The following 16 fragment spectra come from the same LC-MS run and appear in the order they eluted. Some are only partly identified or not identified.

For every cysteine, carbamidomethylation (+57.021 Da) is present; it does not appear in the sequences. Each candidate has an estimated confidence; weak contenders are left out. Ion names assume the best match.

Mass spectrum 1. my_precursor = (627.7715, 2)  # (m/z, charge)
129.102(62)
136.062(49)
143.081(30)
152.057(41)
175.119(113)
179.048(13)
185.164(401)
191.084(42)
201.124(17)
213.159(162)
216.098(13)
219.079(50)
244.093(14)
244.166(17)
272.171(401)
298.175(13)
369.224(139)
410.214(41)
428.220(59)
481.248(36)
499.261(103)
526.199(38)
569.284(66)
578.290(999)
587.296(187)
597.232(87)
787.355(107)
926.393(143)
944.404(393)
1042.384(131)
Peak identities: 175.119 -> y1, 272.171 -> y2, 526.199 -> y4, 597.232 -> y5, 1042.384 -> y9, 213.159 -> b2, 428.220 -> y4-H3PO4, 499.261 -> y5-H3PO4, 944.404 -> y9-H3PO4, 185.164 -> a2, 201.124 -> internal-LS, 216.098 -> internal-NE-CO, 244.093 -> internal-NE
Putative IDs: {"VLSDNEASS[+79.9663]PR": "very likely", "VLSDNEAS[+79.9663]SPR": "long shot"}
Positional isomers that this scan does not fully resolve.
Modified residues: phosphorylation on S9
Organism: Homo sapiens
Observed mass: 1253.528 Da
Order taken from the database: V1-L2, S3-E6, S8-S9

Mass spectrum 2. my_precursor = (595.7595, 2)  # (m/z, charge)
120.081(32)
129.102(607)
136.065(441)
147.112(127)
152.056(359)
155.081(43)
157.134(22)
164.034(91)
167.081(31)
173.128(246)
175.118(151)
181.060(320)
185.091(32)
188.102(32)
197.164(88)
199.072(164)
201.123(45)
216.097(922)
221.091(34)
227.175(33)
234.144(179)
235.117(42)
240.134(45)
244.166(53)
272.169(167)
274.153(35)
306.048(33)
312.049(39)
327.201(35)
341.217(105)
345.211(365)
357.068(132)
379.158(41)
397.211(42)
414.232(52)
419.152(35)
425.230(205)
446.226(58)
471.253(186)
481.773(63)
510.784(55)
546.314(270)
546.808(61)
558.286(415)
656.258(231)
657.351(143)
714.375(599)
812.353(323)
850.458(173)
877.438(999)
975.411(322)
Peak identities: 147.112 -> y1, 345.211 -> y3, 656.258 -> y6, 812.353 -> y8, 975.411 -> y9, 216.097 -> b2, 379.158 -> b3, 129.102 -> y1-H2O, 327.201 -> y3-H2O, 414.232 -> y4-H3PO4, 471.253 -> y5-H3PO4, 558.286 -> y6-H3PO4, 657.351 -> y7-H3PO4, 714.375 -> y8-H3PO4, 877.438 -> y9-H3PO4, 199.072 -> b2-NH3, 419.152 -> b4-NH3, 188.102 -> a2, 221.091 -> internal-YG
Putative IDs: {"SQYGVSGS[+79.9663]PTK": "near certain"}
Modified residues: phosphorylation on S8
Organism: Homo sapiens
Observed mass: 1189.504 Da
Order taken from the database: S1-Q2, G4-V5, S6-S8, P9-T10

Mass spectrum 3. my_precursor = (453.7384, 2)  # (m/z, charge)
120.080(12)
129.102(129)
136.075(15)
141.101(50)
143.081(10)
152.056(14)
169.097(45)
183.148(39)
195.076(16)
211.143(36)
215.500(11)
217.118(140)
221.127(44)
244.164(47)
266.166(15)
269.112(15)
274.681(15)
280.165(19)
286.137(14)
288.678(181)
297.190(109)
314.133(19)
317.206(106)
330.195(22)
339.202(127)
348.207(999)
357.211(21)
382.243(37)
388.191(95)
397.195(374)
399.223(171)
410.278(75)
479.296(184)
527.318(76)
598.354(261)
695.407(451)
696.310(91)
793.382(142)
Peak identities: 217.118 -> y2, 793.382 -> y7, 397.195 -> y7 2+, 211.143 -> b2, 410.278 -> b4, 286.137 -> y3-H3PO4, 399.223 -> y4-H3PO4, 527.318 -> y5-H3PO4, 598.354 -> y6-H3PO4, 695.407 -> y7-H3PO4, 348.207 -> y7-H3PO4 2+, 388.191 -> y7-H2O 2+, 183.148 -> a2, 141.101 -> internal-PA-CO, 169.097 -> internal-PA, 297.190 -> internal-PAK
Putative IDs: {"IPAKLS[+79.9663]PT": "near certain"}
Modified residues: phosphorylation on S6
Organism: Homo sapiens
Observed mass: 905.462 Da
Order taken from the database: A3-K4, L5-S6, P7-T8

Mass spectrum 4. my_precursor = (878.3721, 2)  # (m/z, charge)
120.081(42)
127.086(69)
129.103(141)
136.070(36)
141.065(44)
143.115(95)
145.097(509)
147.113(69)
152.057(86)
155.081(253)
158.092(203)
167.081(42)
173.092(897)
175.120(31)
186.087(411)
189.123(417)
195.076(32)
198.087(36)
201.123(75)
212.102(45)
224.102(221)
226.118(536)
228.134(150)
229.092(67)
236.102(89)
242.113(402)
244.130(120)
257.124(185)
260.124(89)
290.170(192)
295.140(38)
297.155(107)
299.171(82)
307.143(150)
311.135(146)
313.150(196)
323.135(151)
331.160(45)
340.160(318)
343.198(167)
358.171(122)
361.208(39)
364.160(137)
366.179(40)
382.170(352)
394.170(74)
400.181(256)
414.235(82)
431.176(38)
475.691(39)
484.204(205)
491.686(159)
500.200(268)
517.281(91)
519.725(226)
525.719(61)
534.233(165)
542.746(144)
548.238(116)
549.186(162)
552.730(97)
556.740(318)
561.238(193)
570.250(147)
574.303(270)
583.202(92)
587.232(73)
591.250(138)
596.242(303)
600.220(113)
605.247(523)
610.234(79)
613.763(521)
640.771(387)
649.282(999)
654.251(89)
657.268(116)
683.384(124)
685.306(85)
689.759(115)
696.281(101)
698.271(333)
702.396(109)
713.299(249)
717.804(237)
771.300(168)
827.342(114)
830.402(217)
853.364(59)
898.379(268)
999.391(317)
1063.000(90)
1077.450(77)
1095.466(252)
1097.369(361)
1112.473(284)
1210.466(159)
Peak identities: 189.123 -> y2, 290.170 -> y3, 361.208 -> y4, 260.124 -> b3, 331.160 -> b4, 1097.369 -> b10, 343.198 -> y4-H2O, 414.235 -> y5-H2O, 141.065 -> b2-H2O, 242.113 -> b3-H2O, 313.150 -> b4-H2O, 400.181 -> b5-H3PO4, 657.268 -> b7-H3PO4, 999.391 -> b10-H3PO4, 1112.473 -> b11-H3PO4
Putative IDs: {"ASTAS[+79.9663]PCNNNINAATAV": "near certain"}
Modified residues: phosphorylation on S5
Organism: Homo sapiens
Observed mass: 1754.730 Da
Order taken from the database: A1-T3, S5-N10, I11-A13, A16-V17

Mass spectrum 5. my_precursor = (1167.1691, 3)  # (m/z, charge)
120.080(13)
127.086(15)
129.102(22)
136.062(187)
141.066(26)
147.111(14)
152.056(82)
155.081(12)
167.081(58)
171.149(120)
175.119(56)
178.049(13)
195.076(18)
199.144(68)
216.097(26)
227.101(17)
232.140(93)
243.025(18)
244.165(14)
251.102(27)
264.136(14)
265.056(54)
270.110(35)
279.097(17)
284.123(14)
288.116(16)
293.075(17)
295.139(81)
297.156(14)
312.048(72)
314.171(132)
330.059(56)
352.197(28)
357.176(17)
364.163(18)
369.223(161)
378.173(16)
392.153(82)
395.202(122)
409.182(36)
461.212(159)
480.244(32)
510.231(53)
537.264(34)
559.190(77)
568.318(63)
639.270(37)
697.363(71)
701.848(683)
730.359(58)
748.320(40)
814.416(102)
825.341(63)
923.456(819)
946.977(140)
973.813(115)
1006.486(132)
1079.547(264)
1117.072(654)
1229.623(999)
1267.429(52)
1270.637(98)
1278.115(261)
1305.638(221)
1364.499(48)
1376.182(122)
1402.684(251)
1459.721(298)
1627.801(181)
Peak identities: 175.119 -> y1, 369.223 -> y3, 568.318 -> y5, 697.363 -> y6, 923.456 -> y8, 1079.547 -> y10, 1305.638 -> y12, 1402.684 -> y13, 701.848 -> y13 2+, 1459.721 -> y14, 730.359 -> y14 2+, 1627.801 -> y16, 288.116 -> b3, 352.197 -> y3-NH3, 946.977 -> y19-H3PO4 2+, 1117.072 -> y22-H3PO4 2+, 1229.623 -> y24-H3PO4 2+, 141.066 -> b2-H2O, 270.110 -> b3-H2O, 127.086 -> internal-PG-CO, 155.081 -> internal-PG, 227.101 -> internal-EP, 265.056 -> internal-PS[+79.9663], 284.123 -> internal-PEG, 297.156 -> internal-AQP, 480.244 -> internal-PPEGV
Putative IDs: {"GTEPS[+79.9663]PGGT[+79.9663]PQPSRPVS[+79.9663]PAGPPEGVPEEAQPPR": "likely", "GTEPS[+79.9663]PGGT[+79.9663]PQPS[+79.9663]RPVSPAGPPEGVPEEAQPPR": "long shot", "GT[+79.9663]EPS[+79.9663]PGGTPQPSRPVS[+79.9663]PAGPPEGVPEEAQPPR": "long shot"}
Positional isomers that this scan does not fully resolve.
Organism: Homo sapiens
Observed mass: 3498.485 Da

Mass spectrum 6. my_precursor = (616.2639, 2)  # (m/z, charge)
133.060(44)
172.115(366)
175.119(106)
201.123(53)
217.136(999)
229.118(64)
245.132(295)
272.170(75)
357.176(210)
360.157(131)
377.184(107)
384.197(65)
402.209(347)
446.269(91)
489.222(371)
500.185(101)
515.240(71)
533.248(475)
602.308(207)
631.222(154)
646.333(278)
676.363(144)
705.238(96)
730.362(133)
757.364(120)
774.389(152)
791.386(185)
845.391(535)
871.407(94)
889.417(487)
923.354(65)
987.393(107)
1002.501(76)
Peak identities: 175.119 -> y1, 500.185 -> y4, 631.222 -> y5, 987.393 -> y8, 245.132 -> b2, 360.157 -> b3, 402.209 -> y4-H3PO4, 533.248 -> y5-H3PO4, 646.333 -> y6-H3PO4, 774.389 -> y7-H3PO4, 889.417 -> y8-H3PO4, 1002.501 -> y9-H3PO4, 217.136 -> a2, 201.123 -> internal-LD-CO, 229.118 -> internal-LD, 357.176 -> internal-LDQ
Putative IDs: {"MLDQLMGTS[+79.9663]R": "likely", "MLDQLMGT[+79.9663]SR": "long shot"}
Positional isomers that this scan does not fully resolve.
Organism: Homo sapiens
Observed mass: 1230.513 Da

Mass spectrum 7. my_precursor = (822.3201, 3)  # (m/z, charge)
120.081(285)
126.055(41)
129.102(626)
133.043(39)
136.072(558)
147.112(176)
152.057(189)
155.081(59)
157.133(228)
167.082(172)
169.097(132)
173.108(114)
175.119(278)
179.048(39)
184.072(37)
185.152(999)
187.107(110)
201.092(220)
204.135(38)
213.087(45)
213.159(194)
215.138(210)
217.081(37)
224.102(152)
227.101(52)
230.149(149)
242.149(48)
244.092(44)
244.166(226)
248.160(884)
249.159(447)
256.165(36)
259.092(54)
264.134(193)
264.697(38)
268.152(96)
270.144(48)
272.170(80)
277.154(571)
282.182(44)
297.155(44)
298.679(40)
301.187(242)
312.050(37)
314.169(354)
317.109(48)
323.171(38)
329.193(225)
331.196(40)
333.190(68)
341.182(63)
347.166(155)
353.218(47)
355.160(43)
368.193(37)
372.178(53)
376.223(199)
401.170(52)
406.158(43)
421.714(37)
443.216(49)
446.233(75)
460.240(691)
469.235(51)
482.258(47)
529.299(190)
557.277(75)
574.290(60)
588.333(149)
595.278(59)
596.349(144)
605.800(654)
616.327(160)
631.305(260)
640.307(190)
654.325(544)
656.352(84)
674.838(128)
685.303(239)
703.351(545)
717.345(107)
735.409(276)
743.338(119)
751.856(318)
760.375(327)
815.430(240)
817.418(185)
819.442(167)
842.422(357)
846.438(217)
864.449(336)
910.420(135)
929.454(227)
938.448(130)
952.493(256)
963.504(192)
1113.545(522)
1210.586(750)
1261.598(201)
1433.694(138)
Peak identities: 147.112 -> y1, 248.160 -> y2, 460.240 -> y4, 588.333 -> y5, 735.409 -> y6, 864.449 -> y7, 963.504 -> y8, 482.258 -> y8 2+, 213.159 -> b2, 129.102 -> y1-H2O, 230.149 -> y2-H2O, 443.216 -> y4-NH3, 846.438 -> y7-H2O, 574.290 -> y10-H3PO4 2+, 1261.598 -> y12-H3PO4, 631.305 -> y12-H3PO4 2+, 282.182 -> b3-H3PO4, 341.182 -> internal-KPD, 120.081 -> imm(F)
Putative IDs: {"VIS[+79.9663]DS[+79.9663]ESDIGGS[+79.9663]DVEFKPDTK": "long shot", "VISDS[+79.9663]ES[+79.9663]DIGGS[+79.9663]DVEFKPDTK": "long shot", "VIS[+79.9663]DSES[+79.9663]DIGGS[+79.9663]DVEFKPDTK": "long shot"}
Positional isomers that this scan does not fully resolve.
Organism: Homo sapiens
Observed mass: 2463.938 Da

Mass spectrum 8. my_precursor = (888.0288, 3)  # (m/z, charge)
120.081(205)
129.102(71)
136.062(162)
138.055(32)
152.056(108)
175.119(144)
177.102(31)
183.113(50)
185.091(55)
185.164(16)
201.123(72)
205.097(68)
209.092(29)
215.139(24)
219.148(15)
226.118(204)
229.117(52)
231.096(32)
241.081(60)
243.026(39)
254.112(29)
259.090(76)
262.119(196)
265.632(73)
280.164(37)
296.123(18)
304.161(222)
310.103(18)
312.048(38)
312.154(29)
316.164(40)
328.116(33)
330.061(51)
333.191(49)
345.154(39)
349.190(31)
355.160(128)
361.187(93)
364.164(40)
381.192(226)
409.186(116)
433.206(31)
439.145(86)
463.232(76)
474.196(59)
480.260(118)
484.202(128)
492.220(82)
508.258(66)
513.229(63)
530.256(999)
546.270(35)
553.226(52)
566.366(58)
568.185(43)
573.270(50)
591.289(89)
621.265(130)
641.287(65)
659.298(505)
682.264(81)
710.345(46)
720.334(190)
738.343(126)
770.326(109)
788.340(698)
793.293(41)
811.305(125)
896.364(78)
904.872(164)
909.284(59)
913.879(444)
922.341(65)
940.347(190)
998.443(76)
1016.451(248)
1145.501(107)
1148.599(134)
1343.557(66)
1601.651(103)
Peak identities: 175.119 -> y1, 304.161 -> y2, 433.206 -> y3, 530.256 -> y4, 265.632 -> y4 2+, 659.298 -> y5, 788.340 -> y6, 1016.451 -> y8, 1145.501 -> y9, 205.097 -> b2, 262.119 -> b3, 409.186 -> b4, 508.258 -> b5, 738.343 -> b7, 513.229 -> y4-NH3, 641.287 -> y5-H2O, 770.326 -> y6-H2O, 998.443 -> y8-H2O, 1343.557 -> y11-H3PO4, 1601.651 -> y13-H3PO4, 913.879 -> y15-H3PO4 2+, 591.289 -> b6-H2O, 720.334 -> b7-H2O, 177.102 -> a2, 381.192 -> a4, 480.260 -> a5, 710.345 -> a7, 183.113 -> internal-VT-H2O, 201.123 -> internal-VT, 226.118 -> internal-PQ, 229.117 -> internal-EV, 231.096 -> internal-TE, 241.081 -> internal-EE-H2O, 259.090 -> internal-EE, 355.160 -> internal-EPQ, 361.187 -> internal-GGFV, 484.202 -> internal-EPQE, 120.081 -> imm(F)
Putative IDs: {"FGGFVTEPQEES[+79.9663]EEEVEEPEER": "near certain"}
Modified residues: phosphorylation on S12
Organism: Homo sapiens
Observed mass: 2661.065 Da
Order taken from the database: F1-G2, T6-E7, P8-E13, E15-V16

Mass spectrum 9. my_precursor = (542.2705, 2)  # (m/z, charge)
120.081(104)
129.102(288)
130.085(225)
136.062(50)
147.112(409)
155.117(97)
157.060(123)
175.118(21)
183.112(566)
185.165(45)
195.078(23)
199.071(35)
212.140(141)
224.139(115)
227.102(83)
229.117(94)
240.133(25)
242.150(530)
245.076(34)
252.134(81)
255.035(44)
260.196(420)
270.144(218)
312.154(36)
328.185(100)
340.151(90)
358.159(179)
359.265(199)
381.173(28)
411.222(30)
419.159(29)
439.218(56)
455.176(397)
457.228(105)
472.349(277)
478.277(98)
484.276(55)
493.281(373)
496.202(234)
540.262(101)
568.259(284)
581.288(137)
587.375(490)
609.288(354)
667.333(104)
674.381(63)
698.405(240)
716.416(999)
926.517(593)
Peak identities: 147.112 -> y1, 260.196 -> y2, 359.265 -> y3, 472.349 -> y4, 587.375 -> y5, 716.416 -> y6, 255.035 -> b2, 129.102 -> y1-H2O, 130.085 -> y1-NH3, 698.405 -> y6-H2O, 157.060 -> b2-H3PO4, 270.144 -> b3-H3PO4, 493.281 -> prec-H3PO4 2+, 229.117 -> internal-DL, 245.076 -> internal-ED, 328.185 -> internal-DLV, 340.151 -> internal-LED-H2O, 358.159 -> internal-LED, 457.228 -> internal-EDLV
Putative IDs: {"SS[+79.9663]LEDLVLK": "likely", "S[+79.9663]SLEDLVLK": "long shot"}
Positional isomers that this scan does not fully resolve.
Organism: Homo sapiens
Observed mass: 1082.526 Da

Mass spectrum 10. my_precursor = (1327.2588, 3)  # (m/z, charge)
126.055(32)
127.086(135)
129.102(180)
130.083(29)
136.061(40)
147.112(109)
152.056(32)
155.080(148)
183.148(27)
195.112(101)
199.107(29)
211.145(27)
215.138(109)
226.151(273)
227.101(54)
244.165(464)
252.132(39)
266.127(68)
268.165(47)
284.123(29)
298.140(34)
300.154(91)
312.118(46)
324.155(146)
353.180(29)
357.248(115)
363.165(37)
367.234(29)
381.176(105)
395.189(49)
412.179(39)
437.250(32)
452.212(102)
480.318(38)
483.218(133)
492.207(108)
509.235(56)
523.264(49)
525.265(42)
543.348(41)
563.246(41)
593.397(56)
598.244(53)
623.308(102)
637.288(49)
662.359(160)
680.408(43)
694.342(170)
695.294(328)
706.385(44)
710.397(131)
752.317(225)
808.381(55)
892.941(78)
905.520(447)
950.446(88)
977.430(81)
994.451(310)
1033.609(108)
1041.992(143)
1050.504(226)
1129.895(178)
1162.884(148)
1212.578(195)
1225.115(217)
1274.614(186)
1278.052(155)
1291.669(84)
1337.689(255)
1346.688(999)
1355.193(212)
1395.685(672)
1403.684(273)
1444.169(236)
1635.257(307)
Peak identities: 147.112 -> y1, 244.165 -> y2, 357.248 -> y3, 543.348 -> y5, 680.408 -> y6, 905.520 -> y8, 1033.609 -> y9, 710.397 -> y12 2+, 300.154 -> b3, 623.308 -> b6, 694.342 -> b7, 808.381 -> b8, 994.451 -> b10, 129.102 -> y1-H2O, 950.446 -> y16-H3PO4 2+, 977.430 -> b10-NH3, 215.138 -> a2, 252.132 -> internal-GPP, 268.165 -> internal-PLG, 284.123 -> internal-EGP, 298.140 -> internal-PEA, 324.155 -> internal-PPE, 367.234 -> internal-PLGV, 381.176 -> internal-EGPP, 395.189 -> internal-PPEA, 412.179 -> internal-PEAN, 437.250 -> internal-HSVI, 480.318 -> internal-PLGVL, 483.218 -> internal-PEANA, 509.235 -> internal-PPEAN, 593.397 -> internal-PLGVLI, 598.244 -> internal-PEANAD, 662.359 -> internal-PQHSVI
Putative IDs: {"LEGPPEANADPLGVLINS[+79.9663]DS[+79.9663]ES[+79.9663]DKEEKPQHSVIPK": "likely"}
Observed mass: 3978.755 Da

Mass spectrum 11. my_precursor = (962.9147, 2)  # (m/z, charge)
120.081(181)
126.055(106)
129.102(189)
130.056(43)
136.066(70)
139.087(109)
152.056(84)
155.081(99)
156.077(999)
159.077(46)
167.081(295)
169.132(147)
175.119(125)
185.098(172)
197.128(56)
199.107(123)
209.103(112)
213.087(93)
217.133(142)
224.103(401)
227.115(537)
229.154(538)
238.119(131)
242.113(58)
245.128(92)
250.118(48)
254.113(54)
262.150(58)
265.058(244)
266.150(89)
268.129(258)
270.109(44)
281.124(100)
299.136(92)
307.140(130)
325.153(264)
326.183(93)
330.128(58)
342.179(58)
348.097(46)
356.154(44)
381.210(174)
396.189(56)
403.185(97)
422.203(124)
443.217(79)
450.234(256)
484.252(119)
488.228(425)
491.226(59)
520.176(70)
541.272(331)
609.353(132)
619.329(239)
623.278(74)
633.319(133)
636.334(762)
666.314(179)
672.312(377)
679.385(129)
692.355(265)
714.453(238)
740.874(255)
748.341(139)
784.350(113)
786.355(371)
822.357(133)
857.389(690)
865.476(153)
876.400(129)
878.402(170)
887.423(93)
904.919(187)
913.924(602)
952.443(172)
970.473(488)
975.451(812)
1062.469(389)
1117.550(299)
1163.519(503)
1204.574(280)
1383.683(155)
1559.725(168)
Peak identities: 156.077 -> y1, 227.115 -> y2, 326.183 -> y3, 484.252 -> y5, 541.272 -> y6, 672.312 -> y7, 786.355 -> y8, 857.389 -> y9, 970.473 -> y10, 1117.550 -> y11, 1204.574 -> y12, 1559.725 -> y16, 265.058 -> b2, 520.176 -> b5, 209.103 -> y2-H2O, 167.081 -> b2-H3PO4, 268.129 -> b3-H3PO4, 348.097 -> b3-H2O, 325.153 -> b4-H3PO4, 422.203 -> b5-H3PO4, 623.278 -> b7-H3PO4, 913.924 -> prec-H3PO4 2+, 155.081 -> internal-GP, 159.077 -> internal-TG, 199.107 -> internal-PT, 224.103 -> internal-GPS-H2O, 242.113 -> internal-GPS, 281.124 -> internal-PSN-H2O, 299.136 -> internal-PSN, 356.154 -> internal-GPSN, 120.081 -> imm(F)
Putative IDs: {"S[+79.9663]PTGPSNSFLANMGGTVAH": "near certain"}
Modified residues: phosphorylation on S1
Organism: Homo sapiens
Observed mass: 1923.815 Da
Order taken from the database: S1-P2, G4-P5, S6-N7, G15-T16

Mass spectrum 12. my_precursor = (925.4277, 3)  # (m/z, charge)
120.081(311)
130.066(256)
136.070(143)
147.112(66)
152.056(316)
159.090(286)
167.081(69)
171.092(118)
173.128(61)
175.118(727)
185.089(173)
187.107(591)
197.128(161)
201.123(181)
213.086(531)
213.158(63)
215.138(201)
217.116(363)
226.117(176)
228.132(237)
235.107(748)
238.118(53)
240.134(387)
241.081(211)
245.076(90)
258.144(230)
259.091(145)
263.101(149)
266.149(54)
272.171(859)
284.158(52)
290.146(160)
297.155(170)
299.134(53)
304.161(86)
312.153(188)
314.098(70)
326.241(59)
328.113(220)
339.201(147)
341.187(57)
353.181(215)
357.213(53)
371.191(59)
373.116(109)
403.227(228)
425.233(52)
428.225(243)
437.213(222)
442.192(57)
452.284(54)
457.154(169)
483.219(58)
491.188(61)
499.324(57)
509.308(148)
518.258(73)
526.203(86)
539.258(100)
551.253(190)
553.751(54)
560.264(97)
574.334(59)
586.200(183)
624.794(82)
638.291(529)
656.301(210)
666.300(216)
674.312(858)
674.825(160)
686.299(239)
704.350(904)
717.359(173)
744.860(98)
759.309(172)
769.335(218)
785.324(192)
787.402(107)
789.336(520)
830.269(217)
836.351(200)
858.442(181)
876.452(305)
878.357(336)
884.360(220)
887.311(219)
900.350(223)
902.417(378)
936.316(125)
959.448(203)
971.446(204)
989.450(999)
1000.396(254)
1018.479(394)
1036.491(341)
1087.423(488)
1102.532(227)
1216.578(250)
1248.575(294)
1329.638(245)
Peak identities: 175.118 -> y1, 304.161 -> y2, 403.227 -> y3, 518.258 -> y4, 887.311 -> y7, 1000.396 -> y8, 1087.423 -> y9, 371.191 -> b3, 876.452 -> b8, 1036.491 -> b9, 1248.575 -> b11, 624.794 -> b11 2+, 674.312 -> b12 2+, 789.336 -> y7-H3PO4, 902.417 -> y8-H3PO4, 989.450 -> y9-H3PO4, 1102.532 -> y10-H3PO4, 1216.578 -> y11-H3PO4, 353.181 -> b3-H2O, 787.402 -> b7-H2O, 858.442 -> b8-H2O, 1018.479 -> b9-H2O, 1329.638 -> b12-H2O, 215.138 -> a2, 312.153 -> internal-PDV, 339.201 -> internal-LQP, 373.116 -> internal-CPD, 666.300 -> internal-PSHLAC
Putative IDs: {"ELQPSHLACPDVLNLSLDS[+79.9663]SDVER": "toss-up", "ELQPSHLACPDVLNLSLDSS[+79.9663]DVER": "toss-up"}
Positional isomers that this scan does not fully resolve.
Organism: Homo sapiens
Observed mass: 2773.261 Da

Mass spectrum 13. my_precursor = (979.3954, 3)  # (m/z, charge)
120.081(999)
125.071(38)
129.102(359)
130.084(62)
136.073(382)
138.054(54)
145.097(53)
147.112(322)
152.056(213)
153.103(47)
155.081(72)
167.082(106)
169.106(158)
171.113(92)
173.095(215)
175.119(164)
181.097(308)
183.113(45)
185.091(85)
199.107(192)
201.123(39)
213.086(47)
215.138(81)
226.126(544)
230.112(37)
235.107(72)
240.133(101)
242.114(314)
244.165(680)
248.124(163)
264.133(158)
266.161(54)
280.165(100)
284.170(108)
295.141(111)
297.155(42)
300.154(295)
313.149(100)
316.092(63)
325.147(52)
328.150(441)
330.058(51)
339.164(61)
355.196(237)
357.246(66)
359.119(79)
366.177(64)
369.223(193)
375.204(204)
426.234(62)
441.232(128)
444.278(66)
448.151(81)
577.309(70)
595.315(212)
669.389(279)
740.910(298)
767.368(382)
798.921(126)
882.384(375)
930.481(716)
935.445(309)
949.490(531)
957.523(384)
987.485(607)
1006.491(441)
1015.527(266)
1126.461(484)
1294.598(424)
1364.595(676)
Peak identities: 147.112 -> y1, 244.165 -> y2, 357.246 -> y3, 444.278 -> y4, 669.389 -> y6, 987.485 -> y9, 1294.598 -> y12, 129.102 -> y1-H2O, 130.084 -> y1-NH3, 155.081 -> b2-H2O, 242.114 -> b3-H2O, 355.196 -> b4-H2O, 145.097 -> a2, 313.149 -> internal-PQS, 426.234 -> internal-PQSL, 136.073 -> imm(Y)
Putative IDs: {"TASISSS[+79.9663]PS[+79.9663]EGT[+79.9663]PTVGSYGCTPQSLPK": "long shot", "TAS[+79.9663]ISSSPS[+79.9663]EGT[+79.9663]PTVGSYGCTPQSLPK": "long shot", "TASISSS[+79.9663]PSEGT[+79.9663]PT[+79.9663]VGSYGCTPQSLPK": "long shot", "TASISS[+79.9663]SPS[+79.9663]EGT[+79.9663]PTVGSYGCTPQSLPK": "long shot"}
Positional isomers that this scan does not fully resolve.
Observed mass: 2935.164 Da

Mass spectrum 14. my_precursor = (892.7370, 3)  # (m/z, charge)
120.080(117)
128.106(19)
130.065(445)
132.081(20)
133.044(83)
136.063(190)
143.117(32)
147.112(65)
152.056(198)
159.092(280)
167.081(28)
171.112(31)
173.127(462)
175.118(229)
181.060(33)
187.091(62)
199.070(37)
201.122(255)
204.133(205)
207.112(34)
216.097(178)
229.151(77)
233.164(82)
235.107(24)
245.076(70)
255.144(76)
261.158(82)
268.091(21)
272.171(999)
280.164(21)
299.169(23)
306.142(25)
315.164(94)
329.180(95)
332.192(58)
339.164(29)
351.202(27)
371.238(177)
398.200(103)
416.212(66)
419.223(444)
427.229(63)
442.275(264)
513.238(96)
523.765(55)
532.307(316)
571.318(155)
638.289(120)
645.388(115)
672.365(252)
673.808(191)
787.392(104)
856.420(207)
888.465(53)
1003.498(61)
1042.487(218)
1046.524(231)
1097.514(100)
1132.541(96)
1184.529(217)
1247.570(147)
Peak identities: 147.112 -> y1, 204.133 -> y2, 332.192 -> y3, 419.223 -> y4, 532.307 -> y5, 645.388 -> y6, 888.465 -> y8, 1003.498 -> y9, 1132.541 -> y10, 1247.570 -> y11, 201.122 -> b2, 416.212 -> b4, 315.164 -> y3-NH3, 398.200 -> b4-H2O, 173.127 -> a2, 329.180 -> internal-ISQ, 120.080 -> imm(F)
Putative IDs: {"SISQLS[+79.9663]FAEDISADEDDQILSQGK": "toss-up", "SISQLSFAEDIS[+79.9663]ADEDDQILSQGK": "toss-up"}
Positional isomers that this scan does not fully resolve.
Organism: Homo sapiens
Observed mass: 2675.189 Da

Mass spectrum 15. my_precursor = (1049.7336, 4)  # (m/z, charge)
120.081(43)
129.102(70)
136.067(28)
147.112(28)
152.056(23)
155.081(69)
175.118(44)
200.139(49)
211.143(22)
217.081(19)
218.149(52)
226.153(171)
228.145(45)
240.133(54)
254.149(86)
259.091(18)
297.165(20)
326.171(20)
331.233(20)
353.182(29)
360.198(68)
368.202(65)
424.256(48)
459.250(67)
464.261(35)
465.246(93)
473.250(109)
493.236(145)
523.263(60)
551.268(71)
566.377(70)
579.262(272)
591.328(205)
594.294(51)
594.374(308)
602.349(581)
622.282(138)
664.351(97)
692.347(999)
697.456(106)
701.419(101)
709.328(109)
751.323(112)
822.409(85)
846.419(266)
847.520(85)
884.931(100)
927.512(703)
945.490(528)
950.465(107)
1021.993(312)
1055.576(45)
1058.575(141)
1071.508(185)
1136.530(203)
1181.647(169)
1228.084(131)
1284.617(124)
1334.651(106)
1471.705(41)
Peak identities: 147.112 -> y1, 218.149 -> y2, 331.233 -> y3, 602.349 -> y6, 701.419 -> y7, 927.512 -> y9, 464.261 -> y9 2+, 1055.576 -> y10, 228.145 -> b2, 579.262 -> b5, 692.347 -> b6, 846.419 -> b8, 945.490 -> b9, 473.250 -> b9 2+, 1058.575 -> b10, 129.102 -> y1-H2O, 200.139 -> y2-H2O, 884.931 -> y16-H3PO4 2+, 297.165 -> b3-H3PO4, 368.202 -> b4-H3PO4, 594.374 -> b6-H3PO4, 847.520 -> b9-H3PO4, 424.256 -> b9-H3PO4 2+, 551.268 -> a5, 664.351 -> a6, 155.081 -> internal-PG, 211.143 -> internal-LP, 254.149 -> internal-PGV, 259.091 -> internal-EE, 326.171 -> internal-PEV, 120.081 -> imm(F)
Putative IDs: {"RAS[+79.9663]AILPGVLGS[+79.9663]ETLSNEVFQES[+79.9663]EEEKQPEVPSSLAK": "long shot", "RAS[+79.9663]AILPGVLGSETLS[+79.9663]NEVFQES[+79.9663]EEEKQPEVPSSLAK": "long shot", "RAS[+79.9663]AILPGVLGSET[+79.9663]LSNEVFQES[+79.9663]EEEKQPEVPSSLAK": "long shot"}
Positional isomers that this scan does not fully resolve.
Observed mass: 4194.905 Da

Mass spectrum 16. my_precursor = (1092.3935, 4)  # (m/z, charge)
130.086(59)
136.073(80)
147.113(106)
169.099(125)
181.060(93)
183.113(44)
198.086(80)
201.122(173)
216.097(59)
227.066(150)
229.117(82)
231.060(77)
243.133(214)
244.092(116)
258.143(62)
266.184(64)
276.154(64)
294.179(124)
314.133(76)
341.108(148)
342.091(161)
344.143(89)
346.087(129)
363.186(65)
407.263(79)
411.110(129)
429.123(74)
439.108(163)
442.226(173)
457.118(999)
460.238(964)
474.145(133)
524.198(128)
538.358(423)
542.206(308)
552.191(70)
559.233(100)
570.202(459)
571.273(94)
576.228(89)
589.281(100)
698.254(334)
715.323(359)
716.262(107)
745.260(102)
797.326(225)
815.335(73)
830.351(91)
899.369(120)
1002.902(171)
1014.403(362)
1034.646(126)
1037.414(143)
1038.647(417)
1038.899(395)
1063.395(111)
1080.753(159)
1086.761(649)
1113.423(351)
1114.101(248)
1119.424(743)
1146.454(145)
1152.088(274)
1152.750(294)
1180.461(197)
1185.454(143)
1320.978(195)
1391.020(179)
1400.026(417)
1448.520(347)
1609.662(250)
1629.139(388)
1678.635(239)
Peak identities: -
Putative IDs: no reliable match
Observed mass: 4365.545 Da

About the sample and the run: Material from Homo sapiens was analysed. Sample conditions: material: cancer cell line. The protease used was trypsin. MS used: Q Exactive Plus.